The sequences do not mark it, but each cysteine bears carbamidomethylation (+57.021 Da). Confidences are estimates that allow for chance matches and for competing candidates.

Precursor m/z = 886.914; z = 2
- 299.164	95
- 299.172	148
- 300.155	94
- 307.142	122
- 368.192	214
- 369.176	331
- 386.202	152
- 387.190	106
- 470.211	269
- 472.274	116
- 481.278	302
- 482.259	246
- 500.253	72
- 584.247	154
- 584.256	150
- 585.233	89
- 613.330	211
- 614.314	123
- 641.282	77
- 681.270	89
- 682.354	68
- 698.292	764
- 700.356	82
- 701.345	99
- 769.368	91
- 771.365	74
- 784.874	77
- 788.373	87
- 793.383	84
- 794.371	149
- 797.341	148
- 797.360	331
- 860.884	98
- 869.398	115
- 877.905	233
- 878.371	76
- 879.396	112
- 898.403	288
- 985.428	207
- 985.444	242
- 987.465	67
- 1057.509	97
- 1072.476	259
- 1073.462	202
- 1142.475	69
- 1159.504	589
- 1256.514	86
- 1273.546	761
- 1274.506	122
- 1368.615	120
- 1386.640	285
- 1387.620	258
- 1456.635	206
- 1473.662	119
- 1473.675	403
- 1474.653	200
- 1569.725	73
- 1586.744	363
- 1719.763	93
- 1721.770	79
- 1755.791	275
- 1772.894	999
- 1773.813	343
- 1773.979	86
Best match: NAISLNSSSTVNNYCK via the M+1 peak (prob. 0.80)
Peak annotations:
299.17,b3
307.14,y2
368.19,b4-H2O
369.18,b4-NH3
386.20,b4
470.21,y3
481.28,b5-H2O
482.26,b5-NH3
584.25,y4
613.33,b6
681.27,y5-NH3
682.35,b7-H2O
698.29,y5
700.36,b7
784.87,y14-H2O^2+
797.36,y6
877.91,p-NH3^2+
898.40,y7
985.44,y8
1057.51,b11-NH3
1072.48,y9
1142.48,y10-NH3
1159.50,y10
1256.51,y11-NH3
1273.55,y11
1368.62,y12-H2O
1386.64,y12
1456.64,y13-NH3
1473.66,y13
1474.65,y13 13C
1569.73,y14-NH3
1586.74,y14

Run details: The biological material was derived from Chryseobacterium nematophagum. Experimental condition: material: culture supernatant (secreted proteins); genotype: wild type; time: overnight culture; extract: TCA precipitation. Proteins were proteolysed with trypsin. Recorded on timsTOF HT.